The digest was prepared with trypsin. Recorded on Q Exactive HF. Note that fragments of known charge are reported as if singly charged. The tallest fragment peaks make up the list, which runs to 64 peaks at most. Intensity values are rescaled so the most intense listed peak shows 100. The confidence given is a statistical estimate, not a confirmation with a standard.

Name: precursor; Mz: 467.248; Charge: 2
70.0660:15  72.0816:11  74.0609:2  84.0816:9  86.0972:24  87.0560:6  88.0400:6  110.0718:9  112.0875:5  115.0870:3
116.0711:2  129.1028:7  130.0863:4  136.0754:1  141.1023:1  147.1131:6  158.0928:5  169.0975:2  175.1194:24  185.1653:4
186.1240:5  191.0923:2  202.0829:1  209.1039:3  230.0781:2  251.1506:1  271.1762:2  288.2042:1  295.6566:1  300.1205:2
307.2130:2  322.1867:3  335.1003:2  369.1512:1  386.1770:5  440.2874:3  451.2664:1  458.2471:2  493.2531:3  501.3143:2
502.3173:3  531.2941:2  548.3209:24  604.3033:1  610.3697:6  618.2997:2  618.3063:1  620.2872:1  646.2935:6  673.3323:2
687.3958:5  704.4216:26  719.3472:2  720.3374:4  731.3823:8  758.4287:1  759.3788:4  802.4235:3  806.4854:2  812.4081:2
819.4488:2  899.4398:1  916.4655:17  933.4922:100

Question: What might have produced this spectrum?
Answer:
- NDRPYIR, probability 0.99

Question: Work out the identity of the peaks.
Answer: {"175.1194": "y1", "288.2042": "y2", "451.2664": "y3", "548.3209": "y4", "704.4216": "y5", "819.4488": "y6", "230.0781": "b2", "386.1770": "b3", "646.2935": "b5", "759.3788": "b6", "158.0928": "y1-NH3", "271.1762": "y2-NH3", "531.2941": "y4-NH3", "687.3958": "y5-NH3", "802.4235": "y6-NH3", "369.1512": "b3-NH3", "87.0560": "a1", "202.0829": "a2", "618.2997": "a5", "731.3823": "a6", "458.2471": "prec-H2O 2+", "933.4922": "prec", "70.0660": "immonium P", "86.0972": "immonium L/I", "88.0400": "immonium D", "112.0875": "immonium R-NH3", "136.0754": "immonium Y"}

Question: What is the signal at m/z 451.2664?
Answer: The peak at m/z 451.2664 belongs to y3, i.e. the last 3 residues (YIR), charge 1+.